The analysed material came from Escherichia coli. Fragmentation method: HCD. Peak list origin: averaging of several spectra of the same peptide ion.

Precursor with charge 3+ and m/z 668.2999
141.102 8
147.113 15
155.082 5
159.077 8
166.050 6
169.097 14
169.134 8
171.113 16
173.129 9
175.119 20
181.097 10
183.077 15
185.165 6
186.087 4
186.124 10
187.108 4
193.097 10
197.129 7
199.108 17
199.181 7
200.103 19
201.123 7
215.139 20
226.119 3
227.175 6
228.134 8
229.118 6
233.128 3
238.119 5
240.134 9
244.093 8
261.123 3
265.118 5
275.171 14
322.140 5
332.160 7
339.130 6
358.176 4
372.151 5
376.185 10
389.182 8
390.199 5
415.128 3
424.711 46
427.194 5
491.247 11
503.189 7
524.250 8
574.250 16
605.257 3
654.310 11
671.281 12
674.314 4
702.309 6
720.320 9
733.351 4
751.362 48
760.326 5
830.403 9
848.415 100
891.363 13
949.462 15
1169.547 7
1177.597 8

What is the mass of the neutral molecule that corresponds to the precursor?
The m/z less the proton mass (1.00728), all multiplied by 3, is 2001.878 Da.

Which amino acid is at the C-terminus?
Lysine (K)

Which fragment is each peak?
141.102 int PA-CO
147.113 y1
169.097 int PA
171.113 int TP-CO
181.097 int TP-H2O
183.077 b2-NH3
186.087 int QG
199.108 int TP
200.103 b2
201.123 y2-NH3
233.128 int PY-CO
244.093 int DGA
261.123 int PY
265.118 int YT
275.171 y3
322.140 int GYT
332.160 int PAY
358.176 int PPY
372.151 b4
376.185 y7^2
389.182 int PAYG
390.199 y4
424.711 y8^2
491.247 y5
503.189 b5
574.250 int PPYTD
605.257 int PYTDGA
654.310 y6
671.281 b7
733.351 y7-H2O
751.362 y7
830.403 y8-H2O
848.415 y8
891.363 b9
949.462 y9
1169.547 y11

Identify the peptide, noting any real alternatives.
AQGDMPAYGYTPPYTDGAK (99%)